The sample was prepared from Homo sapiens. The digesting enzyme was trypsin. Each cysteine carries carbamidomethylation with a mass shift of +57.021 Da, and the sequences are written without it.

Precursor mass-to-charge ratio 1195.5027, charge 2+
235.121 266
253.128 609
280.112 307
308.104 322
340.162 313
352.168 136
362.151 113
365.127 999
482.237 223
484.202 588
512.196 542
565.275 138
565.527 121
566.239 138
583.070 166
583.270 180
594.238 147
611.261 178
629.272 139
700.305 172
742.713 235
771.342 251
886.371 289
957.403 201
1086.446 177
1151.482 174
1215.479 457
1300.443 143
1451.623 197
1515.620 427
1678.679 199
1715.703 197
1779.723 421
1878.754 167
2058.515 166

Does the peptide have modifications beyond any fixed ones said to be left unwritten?
Yes, specifically oxidation on M17.

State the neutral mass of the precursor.
Take the m/z, subtract 1.00728, multiply what remains by 2, and you get 2388.991 Da.

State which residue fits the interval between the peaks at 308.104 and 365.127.
Gap 57.023: glycine (G), residue mass 57.021.

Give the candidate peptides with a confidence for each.
CFGFVTYSNVEEADAAM[+15.9949]AASPH (prob. 0.99)

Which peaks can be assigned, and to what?
y2 = 253.128 | a2 = 280.112 | b2 = 308.104 | y3 = 340.162 | b3 = 365.127 | y5 = 482.237 | a4 = 484.202 | b4 = 512.196 | y6-CH4SO = 565.275 | a5 = 583.270 | b5 = 611.261 | y6 = 629.272 | y7 = 700.305 | y8 = 771.342 | y9 = 886.371 | y10 = 957.403 | y11 = 1086.446 | y12 = 1215.479 | y15 = 1515.620 | y16 = 1678.679 | y17 = 1779.723

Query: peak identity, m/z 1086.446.
The signal at m/z 1086.446 corresponds to y11, namely the last 11 residues (EADAAMAASPH), charge 1+.

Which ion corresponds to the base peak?
The ion b3 gives the peak at m/z 365.127; it corresponds to the first 3 residues (CFG), charge 1+.

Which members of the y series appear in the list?
y2, y3, y5, y6, y7, y8, y9, y10, y11, y12, y15, y16 and y17.